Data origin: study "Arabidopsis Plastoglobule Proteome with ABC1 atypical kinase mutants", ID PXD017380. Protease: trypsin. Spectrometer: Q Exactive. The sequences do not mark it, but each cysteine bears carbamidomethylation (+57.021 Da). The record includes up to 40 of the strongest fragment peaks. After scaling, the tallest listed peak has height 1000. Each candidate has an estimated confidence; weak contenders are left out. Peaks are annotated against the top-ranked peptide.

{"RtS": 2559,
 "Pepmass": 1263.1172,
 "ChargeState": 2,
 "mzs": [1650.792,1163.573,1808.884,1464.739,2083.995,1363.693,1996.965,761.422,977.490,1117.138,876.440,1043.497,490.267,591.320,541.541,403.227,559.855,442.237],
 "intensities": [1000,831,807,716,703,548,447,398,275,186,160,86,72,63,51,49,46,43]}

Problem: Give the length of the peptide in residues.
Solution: Its length is 24 residues.

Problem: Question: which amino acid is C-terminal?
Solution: Residue: arginine (R).

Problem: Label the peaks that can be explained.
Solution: y3 = 403.227; y4 = 490.267; y5 = 591.320; y7 = 761.422; y8 = 876.440; y9 = 977.490; y10 = 1163.573; y12 = 1363.693; y13 = 1464.739; y14 = 1650.792; y16 = 1808.884; y18 = 1996.965; y19 = 2083.995; b5 = 442.237; b11-H2O = 1043.497

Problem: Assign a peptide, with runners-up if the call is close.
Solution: AVAAESSTGTWTTVWTDGLTSLDR
ID confidence: 0.99
Alternatives: n/a